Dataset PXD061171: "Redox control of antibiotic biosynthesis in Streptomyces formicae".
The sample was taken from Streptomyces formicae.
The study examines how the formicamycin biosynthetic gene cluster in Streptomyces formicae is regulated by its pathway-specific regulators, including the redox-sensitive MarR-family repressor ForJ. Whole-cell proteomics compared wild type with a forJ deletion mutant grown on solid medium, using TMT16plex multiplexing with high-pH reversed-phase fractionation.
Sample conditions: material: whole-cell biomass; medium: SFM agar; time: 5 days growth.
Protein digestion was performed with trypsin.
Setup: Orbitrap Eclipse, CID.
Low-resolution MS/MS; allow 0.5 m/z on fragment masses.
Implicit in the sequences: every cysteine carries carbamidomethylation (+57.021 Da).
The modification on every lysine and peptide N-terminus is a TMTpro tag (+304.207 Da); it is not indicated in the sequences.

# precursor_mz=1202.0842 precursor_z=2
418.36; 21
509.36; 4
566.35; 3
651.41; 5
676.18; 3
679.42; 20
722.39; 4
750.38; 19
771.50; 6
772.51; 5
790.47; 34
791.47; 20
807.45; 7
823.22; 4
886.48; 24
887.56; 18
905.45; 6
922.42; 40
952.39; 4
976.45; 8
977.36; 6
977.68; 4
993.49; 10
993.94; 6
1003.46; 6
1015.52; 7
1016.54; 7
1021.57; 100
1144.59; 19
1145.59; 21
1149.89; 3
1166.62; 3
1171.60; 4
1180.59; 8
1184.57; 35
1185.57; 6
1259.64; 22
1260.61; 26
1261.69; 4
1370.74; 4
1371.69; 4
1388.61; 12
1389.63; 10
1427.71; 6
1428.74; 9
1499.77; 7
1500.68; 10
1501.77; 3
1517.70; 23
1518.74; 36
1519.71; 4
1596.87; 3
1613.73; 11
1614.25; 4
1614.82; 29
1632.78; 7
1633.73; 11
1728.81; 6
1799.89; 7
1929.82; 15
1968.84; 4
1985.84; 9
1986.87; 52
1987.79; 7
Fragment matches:
790.47,y7
905.45,y8
976.45,y9
1259.64,y12
1388.61,y13
1517.70,y14
1632.78,y15
1985.84,y19
993.49,y19++
418.36,b1
771.50,b5
886.48,b6
1015.52,b7
1144.59,b8
1427.71,b11
1613.73,b13
1370.74,y13-H2O
1499.77,y14-H2O
1500.68,y14-NH3
750.38,y14-H2O++
1968.84,y19-NH3
1184.57,b9-NH3
1596.87,b13-NH3
791.47,y7 13C
977.36,y9 13C
1389.63,y13 13C
1501.77,y14-NH3 13C
Interpretation: IGPAQDEEGPEADNATVETR - probable, 90%
Modified residues: only the fixed ones
Formula: C93[13C]7H160N26[15N]2O40
Calculated monoisotopic mass: 2402.1522 Da
Bonds covered: 8 of 19
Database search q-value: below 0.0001
Protein: High-affinity choline uptake protein BetT (KY5_7110, A0A291QKN2)
Position in protein: 555-574
Taxon: Streptomyces formicae